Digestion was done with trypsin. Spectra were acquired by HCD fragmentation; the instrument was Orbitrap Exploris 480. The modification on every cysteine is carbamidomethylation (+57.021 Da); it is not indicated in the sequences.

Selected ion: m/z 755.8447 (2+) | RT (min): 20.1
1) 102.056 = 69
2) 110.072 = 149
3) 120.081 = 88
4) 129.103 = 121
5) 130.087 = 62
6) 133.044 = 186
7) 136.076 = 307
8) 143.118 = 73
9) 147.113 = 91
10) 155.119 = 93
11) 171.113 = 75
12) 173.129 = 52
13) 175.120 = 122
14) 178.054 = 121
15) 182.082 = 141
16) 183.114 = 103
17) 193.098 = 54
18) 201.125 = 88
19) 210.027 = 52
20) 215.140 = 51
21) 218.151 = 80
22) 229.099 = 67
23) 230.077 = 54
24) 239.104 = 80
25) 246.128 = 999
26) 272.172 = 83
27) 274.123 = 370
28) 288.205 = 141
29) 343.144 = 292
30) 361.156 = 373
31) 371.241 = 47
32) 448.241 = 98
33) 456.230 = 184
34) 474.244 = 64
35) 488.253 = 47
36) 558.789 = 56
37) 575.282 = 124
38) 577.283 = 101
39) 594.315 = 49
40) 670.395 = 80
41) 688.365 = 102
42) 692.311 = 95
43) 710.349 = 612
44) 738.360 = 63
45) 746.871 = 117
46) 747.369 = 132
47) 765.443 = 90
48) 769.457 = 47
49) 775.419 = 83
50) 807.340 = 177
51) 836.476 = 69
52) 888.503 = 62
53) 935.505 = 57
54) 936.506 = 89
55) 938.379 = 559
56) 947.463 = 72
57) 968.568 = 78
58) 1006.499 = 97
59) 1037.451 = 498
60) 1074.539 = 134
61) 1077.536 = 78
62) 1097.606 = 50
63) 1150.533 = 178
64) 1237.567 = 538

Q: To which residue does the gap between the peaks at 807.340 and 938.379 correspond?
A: The separation is 131.039, consistent with methionine (M) at residue mass 131.040.

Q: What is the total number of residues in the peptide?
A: Residue count: 13.

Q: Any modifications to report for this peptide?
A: No reportable modification.

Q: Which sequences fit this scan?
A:
#1 CLSLVMDDETEAK (confidence 99%)

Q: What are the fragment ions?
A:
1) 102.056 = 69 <imm. E>
2) 110.072 = 149 <?>
3) 120.081 = 88 <?>
4) 129.103 = 121 <y1-H2O>
5) 130.087 = 62 <y1-NH3>
6) 133.044 = 186 <a1>
7) 136.076 = 307 <?>
8) 143.118 = 73 <?>
9) 147.113 = 91 <y1>
10) 155.119 = 93 <?>
11) 171.113 = 75 <?>
12) 173.129 = 52 <?>
13) 175.120 = 122 <?>
14) 178.054 = 121 <?>
15) 182.082 = 141 <?>
16) 183.114 = 103 <?>
17) 193.098 = 54 <?>
18) 201.125 = 88 <y2-NH3>
19) 210.027 = 52 <?>
20) 215.140 = 51 <?>
21) 218.151 = 80 <y2>
22) 229.099 = 67 <?>
23) 230.077 = 54 <?>
24) 239.104 = 80 <?>
25) 246.128 = 999 <a2>
26) 272.172 = 83 <?>
27) 274.123 = 370 <b2>
28) 288.205 = 141 <?>
29) 343.144 = 292 <b3-H2O>
30) 361.156 = 373 <b3>
31) 371.241 = 47 <?>
32) 448.241 = 98 <y4>
33) 456.230 = 184 <b4-H2O>
34) 474.244 = 64 <b4>
35) 488.253 = 47 <?>
36) 558.789 = 56 <?>
37) 575.282 = 124 <?>
38) 577.283 = 101 <y5>
39) 594.315 = 49 <?>
40) 670.395 = 80 <?>
41) 688.365 = 102 <?>
42) 692.311 = 95 <y6>
43) 710.349 = 612 <?>
44) 738.360 = 63 <?>
45) 746.871 = 117 <?>
46) 747.369 = 132 <?>
47) 765.443 = 90 <?>
48) 769.457 = 47 <?>
49) 775.419 = 83 <?>
50) 807.340 = 177 <y7>
51) 836.476 = 69 <?>
52) 888.503 = 62 <?>
53) 935.505 = 57 <?>
54) 936.506 = 89 <?>
55) 938.379 = 559 <y8>
56) 947.463 = 72 <?>
57) 968.568 = 78 <?>
58) 1006.499 = 97 <?>
59) 1037.451 = 498 <y9>
60) 1074.539 = 134 <?>
61) 1077.536 = 78 <?>
62) 1097.606 = 50 <?>
63) 1150.533 = 178 <y10>
64) 1237.567 = 538 <y11>

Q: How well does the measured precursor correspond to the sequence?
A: Expected m/z 755.8418; deviation +3.8 ppm.

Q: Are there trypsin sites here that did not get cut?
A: No missed sites.

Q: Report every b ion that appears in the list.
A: b2, b3 and b4.